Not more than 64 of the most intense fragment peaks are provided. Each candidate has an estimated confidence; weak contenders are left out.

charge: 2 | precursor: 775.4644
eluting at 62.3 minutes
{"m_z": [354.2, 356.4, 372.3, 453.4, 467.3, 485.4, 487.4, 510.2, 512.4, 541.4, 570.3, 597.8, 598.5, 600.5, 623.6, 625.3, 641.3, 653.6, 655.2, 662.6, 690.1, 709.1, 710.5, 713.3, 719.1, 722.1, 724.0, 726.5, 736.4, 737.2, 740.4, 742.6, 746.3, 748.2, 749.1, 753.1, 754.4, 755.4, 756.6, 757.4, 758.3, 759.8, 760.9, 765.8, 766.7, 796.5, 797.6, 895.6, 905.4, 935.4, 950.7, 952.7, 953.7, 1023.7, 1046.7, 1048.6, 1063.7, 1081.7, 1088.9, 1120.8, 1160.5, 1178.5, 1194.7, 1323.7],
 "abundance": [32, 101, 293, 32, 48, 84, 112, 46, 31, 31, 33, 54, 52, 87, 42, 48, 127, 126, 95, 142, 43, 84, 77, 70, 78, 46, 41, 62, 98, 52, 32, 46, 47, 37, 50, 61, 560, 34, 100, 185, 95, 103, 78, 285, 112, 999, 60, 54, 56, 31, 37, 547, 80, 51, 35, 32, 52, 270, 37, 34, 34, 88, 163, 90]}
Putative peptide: IIELEGVPVLDPKK (0.99)
Modifications: none
Calculated monoisotopic mass: 1548.9127 Da
Mass error: +1.0 ppm
Backbone bonds with an ion: 10 of 13
From protein: Ferritin (BatF92_03190, A0A0P0EWR5)
Residues: 73-86
Species: Bacteroides thetaiotaomicron
Neutral mass: 1548.914 Da
Peak labels:
796.5: y7
754.4: b7
952.7: y9
372.3: y3
1081.7: y10
1194.7: y11
662.6: y12++
653.6: y12-H2O++
487.4: y4
356.4: b3
736.4: b7-H2O
655.2: b6
1323.7: y12
1178.5: b11
600.5: y5
953.7: y9 iso1
719.1: y13++
726.5: a7
797.6: y7 iso1
895.6: y8
737.2: b7-H2O iso1
598.5: b5
950.7: b9
755.4: b7 iso1
570.3: a5
354.2: y3-H2O
541.4: y10++

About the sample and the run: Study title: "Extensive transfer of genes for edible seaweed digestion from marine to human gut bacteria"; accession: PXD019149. Species: Bacteroides thetaiotaomicron. Sample conditions: strain: 3731. The proteins had been digested by trypsin. Instrument = LTQ Orbitrap Classic; fragmentation = CID. Fragment tolerance: 0.5 m/z.